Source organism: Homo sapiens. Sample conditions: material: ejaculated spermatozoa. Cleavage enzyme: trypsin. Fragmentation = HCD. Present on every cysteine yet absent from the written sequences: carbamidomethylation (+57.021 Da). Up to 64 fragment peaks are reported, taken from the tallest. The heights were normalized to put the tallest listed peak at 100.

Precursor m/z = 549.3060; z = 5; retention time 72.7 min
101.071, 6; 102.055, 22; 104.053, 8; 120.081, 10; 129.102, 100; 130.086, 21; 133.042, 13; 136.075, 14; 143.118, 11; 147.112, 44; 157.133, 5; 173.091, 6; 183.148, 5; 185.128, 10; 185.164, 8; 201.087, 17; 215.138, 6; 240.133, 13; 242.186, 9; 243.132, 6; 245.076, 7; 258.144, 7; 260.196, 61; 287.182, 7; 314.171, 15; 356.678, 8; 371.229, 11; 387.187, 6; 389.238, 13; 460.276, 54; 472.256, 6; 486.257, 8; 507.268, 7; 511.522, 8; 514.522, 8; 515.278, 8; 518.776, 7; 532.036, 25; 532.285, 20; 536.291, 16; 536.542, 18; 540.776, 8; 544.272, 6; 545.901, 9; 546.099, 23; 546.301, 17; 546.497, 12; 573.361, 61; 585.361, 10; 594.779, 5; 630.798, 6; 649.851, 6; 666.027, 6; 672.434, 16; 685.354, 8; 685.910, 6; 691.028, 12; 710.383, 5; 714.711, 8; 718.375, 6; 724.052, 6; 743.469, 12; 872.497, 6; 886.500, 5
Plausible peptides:
1. KEEKVDELCGALKEKLEAVIAELK (99%)
Modified residues: only the fixed ones; Theoretical neutral mass: 2741.4885 Da; Cleavages seen: 15 of 23; Protein match: Thioredoxin domain-containing protein 2 (TXNDC2, Q86VQ3); Observed mass: 2741.494 Da; Stretches of unproven order: K1-E2, D6-L8, C9-G10, A11-L12, K13-L16
Annotated peaks: {"immonium E": 102.055, "y1-H2O": 129.102, "y1-NH3": 130.086, "immonium C(cam)": 133.042, "y1": 147.112, "AL-CO internal": 157.133, "EA-CO internal": 173.091, "AL internal": 185.128, "EA internal": 201.087, "EL-CO internal": 215.138, "b2-H2O": 240.133, "y2-H2O": 242.186, "EL internal": 243.132, "DE internal": 245.076, "b2": 258.144, "y2": 260.196, "y5++": 287.182, "LEA internal": 314.171, "b6-NH3++": 356.678, "y3-H2O": 371.229, "b3": 387.187, "y3": 389.238, "y4": 460.276, "b8++": 486.257, "b4": 515.278, "precursor-NH3^5": 545.901, "precursor-NH3^5 M+1": 546.099, "precursor-NH3^5 M+2": 546.301, "precursor-NH3^5 M+3": 546.497, "y5": 573.361, "b10++": 594.779, "y6": 672.434, "y12++": 685.910, "b18+++": 691.028, "y19+++": 710.383, "b19+++": 724.052, "y7": 743.469, "y8": 872.497, "y16++": 886.500}